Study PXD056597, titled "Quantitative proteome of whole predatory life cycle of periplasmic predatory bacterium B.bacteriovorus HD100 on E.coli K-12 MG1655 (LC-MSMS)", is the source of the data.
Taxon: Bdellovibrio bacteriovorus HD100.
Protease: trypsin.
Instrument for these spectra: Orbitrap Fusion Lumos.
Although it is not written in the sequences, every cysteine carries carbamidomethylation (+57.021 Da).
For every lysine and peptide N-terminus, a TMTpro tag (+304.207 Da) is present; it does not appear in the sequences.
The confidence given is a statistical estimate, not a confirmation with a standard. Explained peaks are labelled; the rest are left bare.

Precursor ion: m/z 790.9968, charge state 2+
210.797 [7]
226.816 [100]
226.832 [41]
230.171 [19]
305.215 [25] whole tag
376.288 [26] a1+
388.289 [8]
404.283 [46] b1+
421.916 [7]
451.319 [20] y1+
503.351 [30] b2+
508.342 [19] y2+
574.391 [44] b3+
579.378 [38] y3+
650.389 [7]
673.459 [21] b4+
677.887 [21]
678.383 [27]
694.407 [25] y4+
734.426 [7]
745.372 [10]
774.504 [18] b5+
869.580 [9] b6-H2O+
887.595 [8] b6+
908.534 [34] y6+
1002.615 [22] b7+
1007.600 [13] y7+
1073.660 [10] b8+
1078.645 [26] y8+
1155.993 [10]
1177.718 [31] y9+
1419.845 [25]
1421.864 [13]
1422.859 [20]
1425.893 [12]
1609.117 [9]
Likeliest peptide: VVAVTIDAGK [confident, 99%]
Molecular formula: C59[13C]14H127N13[15N]4O20; Precursor mass error: -0.2 ppm; Share of listed intensity explained: 58%; From protein: Uncharacterized protein (Bd1260, Q6MNJ3); Taxon: Bdellovibrio bacteriovorus; Neutral mass: 1579.979 Da; Order not fixed by the main ion series: none